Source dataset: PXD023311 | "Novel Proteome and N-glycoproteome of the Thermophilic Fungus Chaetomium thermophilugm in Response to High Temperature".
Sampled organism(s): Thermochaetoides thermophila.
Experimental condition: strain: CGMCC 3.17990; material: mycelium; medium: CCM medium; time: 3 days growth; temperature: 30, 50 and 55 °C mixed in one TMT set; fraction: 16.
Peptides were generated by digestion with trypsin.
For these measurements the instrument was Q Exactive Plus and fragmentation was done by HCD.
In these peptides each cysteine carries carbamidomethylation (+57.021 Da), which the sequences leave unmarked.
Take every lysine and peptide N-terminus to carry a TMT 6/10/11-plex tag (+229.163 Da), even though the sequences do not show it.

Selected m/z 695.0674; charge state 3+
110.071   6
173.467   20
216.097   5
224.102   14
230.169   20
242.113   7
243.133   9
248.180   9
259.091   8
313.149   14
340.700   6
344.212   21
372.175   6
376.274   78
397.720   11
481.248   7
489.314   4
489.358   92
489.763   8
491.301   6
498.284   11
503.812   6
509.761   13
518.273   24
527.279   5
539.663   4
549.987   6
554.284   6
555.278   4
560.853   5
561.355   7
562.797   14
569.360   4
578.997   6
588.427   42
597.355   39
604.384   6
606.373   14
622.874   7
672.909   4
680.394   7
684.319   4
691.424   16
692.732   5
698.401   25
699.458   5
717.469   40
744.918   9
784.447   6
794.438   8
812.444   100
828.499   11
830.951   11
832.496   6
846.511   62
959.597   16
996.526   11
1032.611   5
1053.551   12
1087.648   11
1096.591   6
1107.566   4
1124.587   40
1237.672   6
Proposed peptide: NPGVTNPSGAIEEVIK
How sure: 90%
Monoisotopic mass: 2082.1727 Da; Precursor error: +3.7 ppm; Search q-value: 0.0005; From protein: tRNA nucleotidyltransferase-like protein (CTHT_0033980, G0S630); Taxon: Chaetomium thermophilum
Fragment ions: b(6) at 812.444 | y(2) at 489.358 | y(1) at 376.274 | y(5) at 846.511 | y(3) at 588.427 | b(10) at 1124.587 | y(4) at 717.469 | b(4) at 597.355 | b(5) at 698.401 | b(1) at 344.212 | cleaved tag at 230.169 | y(6) at 959.597 | int(TNP) at 313.149 | int(PSG-H2O) at 224.102 | b(9) at 1053.551 | y(5)-H2O at 828.499 | b(3) at 498.284 | y(8) at 1087.648 | b(8) at 996.526 | int(IE) at 243.133 | int(EE) at 259.091 | b(6)-H2O at 794.438 | b(5)-H2O at 680.394 | int(PSG) at 242.113 | a(10) at 1096.591 | y(13)-H2O(2+) at 784.447 | b(11) at 1237.672 | int(IEE) at 372.175 | y(4)-H2O at 699.458 | int(TN) at 216.097 | a(4) at 569.360 | int(PSGAIE) at 555.278 | b(10)-NH3 at 1107.566